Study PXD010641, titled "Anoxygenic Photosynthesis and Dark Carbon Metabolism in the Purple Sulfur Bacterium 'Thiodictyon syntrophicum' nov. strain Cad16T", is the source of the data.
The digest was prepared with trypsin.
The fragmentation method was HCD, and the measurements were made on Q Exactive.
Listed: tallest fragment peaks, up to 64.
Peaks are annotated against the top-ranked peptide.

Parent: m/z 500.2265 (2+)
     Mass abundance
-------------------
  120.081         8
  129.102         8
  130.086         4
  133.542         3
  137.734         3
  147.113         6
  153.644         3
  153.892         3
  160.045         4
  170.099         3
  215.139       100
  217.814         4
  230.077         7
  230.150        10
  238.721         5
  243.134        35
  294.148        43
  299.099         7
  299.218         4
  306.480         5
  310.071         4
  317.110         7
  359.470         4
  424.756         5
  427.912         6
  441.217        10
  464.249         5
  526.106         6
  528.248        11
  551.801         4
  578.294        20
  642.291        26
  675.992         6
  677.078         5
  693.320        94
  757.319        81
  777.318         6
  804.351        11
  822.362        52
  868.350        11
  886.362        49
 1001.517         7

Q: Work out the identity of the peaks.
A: 147.113 is y1 +K; 294.148 is y2 +M[+15.9949]; 441.217 is y3 +F; 528.248 is y4 +S; 642.291 is y5 +N; 757.319 is y6 +D; 886.362 is y7 +E; 243.134 is b2 +IE; 129.102 is y1-H2O; 130.086 is y1-NH3; 230.150 is y2-CH4SO; 464.249 is y4-CH4SO; 578.294 is y5-CH4SO; 693.320 is y6-CH4SO; 822.362 is y7-CH4SO; 868.350 is y7-H2O; 215.139 is a2; 230.077 is internal-DN; 299.099 is internal-DNS-H2O; 317.110 is internal-DNS; 120.081 is imm F

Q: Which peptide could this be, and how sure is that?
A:
* IEDNSFM[+15.9949]K	confident

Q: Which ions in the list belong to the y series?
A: y1, y2, y3, y4, y5, y6 and y7.

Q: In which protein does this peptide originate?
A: 2,3,4,5-tetrahydropyridine-2,6-dicarboxylate N-succinyltransferase (dapD, A0A2K8U6Y6), residues 69 to 76.

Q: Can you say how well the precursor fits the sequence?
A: Error +0.5 ppm vs. calculated m/z 500.2262.

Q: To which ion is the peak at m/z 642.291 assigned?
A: The peak at m/z 642.291 belongs to y5, i.e. the last 5 residues (NSFMK), charge 1+.